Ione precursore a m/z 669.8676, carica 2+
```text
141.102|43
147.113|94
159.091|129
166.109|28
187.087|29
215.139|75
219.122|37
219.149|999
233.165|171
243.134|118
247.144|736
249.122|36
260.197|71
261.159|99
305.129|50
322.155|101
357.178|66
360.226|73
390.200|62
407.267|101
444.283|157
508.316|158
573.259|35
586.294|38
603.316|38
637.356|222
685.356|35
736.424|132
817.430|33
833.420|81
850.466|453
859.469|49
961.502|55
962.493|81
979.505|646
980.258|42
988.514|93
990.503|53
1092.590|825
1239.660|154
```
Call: VFLENVETFIK
Reliability: 99%
Other possibilities: none in contention
Modified residues: none | Theoretical neutral mass: 1337.7231 Da | Error: -1.8 ppm | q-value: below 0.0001 | Protein match: Elongator complex protein 1 (Elp1, G3H9F5) | Protein positions: 762-772 | Measured neutral mass: 1337.721 Da | Residues the ladder does not order: none
Assignments: 147.113 is y1 | 260.197 is y2 | 407.267 is y3 | 508.316 is y4 | 637.356 is y5 | 736.424 is y6 | 850.466 is y7 | 979.505 is y8 | 1092.590 is y9 | 1239.660 is y10 | 247.144 is b2 | 360.226 is b3 | 603.316 is b5 | 961.502 is y8-H2O | 962.493 is y8-NH3 | 586.294 is b5-NH3 | 685.356 is b6-NH3 | 219.149 is a2 | 215.139 is internal LE-CO | 233.165 is internal FL-CO | 243.134 is internal LE | 249.122 is internal TF | 261.159 is internal FL | 357.178 is internal LEN | 390.200 is internal FLE

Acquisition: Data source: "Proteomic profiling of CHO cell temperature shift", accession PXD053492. Sample source (organism): Cricetulus griseus. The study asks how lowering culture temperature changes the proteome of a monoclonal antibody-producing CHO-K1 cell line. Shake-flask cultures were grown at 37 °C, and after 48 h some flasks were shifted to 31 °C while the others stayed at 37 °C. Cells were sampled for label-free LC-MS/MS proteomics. Conditions of this sample: strain: CHO-K1 (monoclonal antibody producing); material: cells; medium: SFM-II; treatment: 37 °C (no shift). The digesting enzyme was trypsin. Fragmentation: HCD; instrument: Orbitrap Eclipse.